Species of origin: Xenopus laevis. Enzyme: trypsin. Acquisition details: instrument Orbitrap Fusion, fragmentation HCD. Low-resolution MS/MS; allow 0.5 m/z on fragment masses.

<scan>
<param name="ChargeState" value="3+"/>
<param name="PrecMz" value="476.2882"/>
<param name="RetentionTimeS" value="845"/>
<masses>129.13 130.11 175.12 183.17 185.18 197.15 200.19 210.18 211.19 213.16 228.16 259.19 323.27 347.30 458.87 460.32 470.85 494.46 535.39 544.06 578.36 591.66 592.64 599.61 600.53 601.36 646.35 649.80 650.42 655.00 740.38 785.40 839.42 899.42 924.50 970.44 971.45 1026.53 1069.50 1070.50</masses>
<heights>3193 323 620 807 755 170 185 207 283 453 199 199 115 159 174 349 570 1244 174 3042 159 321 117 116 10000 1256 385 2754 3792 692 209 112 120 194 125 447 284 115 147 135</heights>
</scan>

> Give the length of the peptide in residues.
The peptide is 13 residues long.

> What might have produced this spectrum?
{"KVLVANRGEIATR": "99%"}

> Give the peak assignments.
175.12 y(1), 460.32 y(4), 646.35 y(6), 494.46 y(9)^2, 544.06 y(10)^2, 600.53 y(11)^2, 649.80 y(12)^2, 970.44 y(9)-NH3, 210.18 b(2)-H2O, 211.19 b(2)-NH3, 971.45 y(9)-NH3 iso1